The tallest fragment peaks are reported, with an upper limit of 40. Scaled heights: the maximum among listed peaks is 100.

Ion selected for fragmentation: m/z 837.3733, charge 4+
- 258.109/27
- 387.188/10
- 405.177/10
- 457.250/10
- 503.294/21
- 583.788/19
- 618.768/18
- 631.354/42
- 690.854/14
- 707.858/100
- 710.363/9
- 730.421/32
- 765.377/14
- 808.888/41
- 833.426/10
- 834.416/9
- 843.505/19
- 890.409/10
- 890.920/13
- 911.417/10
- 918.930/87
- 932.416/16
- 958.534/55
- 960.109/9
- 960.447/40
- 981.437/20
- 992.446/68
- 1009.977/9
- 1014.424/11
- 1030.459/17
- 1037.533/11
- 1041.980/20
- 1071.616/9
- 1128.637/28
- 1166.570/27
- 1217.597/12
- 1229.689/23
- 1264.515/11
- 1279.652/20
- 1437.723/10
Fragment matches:
457.250,y4
707.858,y12^2
765.377,y13^2 +D
808.888,y14^2 +S
918.930,y16^2 +GY
992.446,y17^2 +M(ox)
1041.980,y18^2 +V
932.416,y24^3
981.437,y25^3 +F
1030.459,y26^3 +F
258.109,b3 +AGE
405.177,b4 +F
1264.515,b11
960.447,y17-CH4SO^2
1009.977,y18-CH4SO^2
Potential peptides:
* AGEFFM(ox)AHNGWVM(ox)GYSDPLRDFAEEQPGR | high
Monoisotopic mass: 3345.4608 Da
Precursor mass error: +1.0 ppm
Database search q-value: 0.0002
Residues whose order the peaks leave open: A1-E3, M6-W11, G14-Y15, P18-E25, Q26-R29
Further peaks fit a co-eluting peptide: LQVEHTVTEEITGIDLVQSQIR, 3+, precursor 836.78. Ions: y4 503.294, y5 631.354, y6 730.421, y7 843.505, y8 958.534, b9 1037.533, y9 1071.616, y10 1128.637, b10 1166.570, y11 1229.689, b11 1279.652, b13 1437.723

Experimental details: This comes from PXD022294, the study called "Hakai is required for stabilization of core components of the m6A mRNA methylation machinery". This sample is of Drosophila melanogaster origin. Experimental condition: strain: S2R+; material: cells; genotype: control knockdown (lacZ dsRNA). The peptides result from digestion with trypsin. Data were collected with HCD fragmentation on Q Exactive Plus.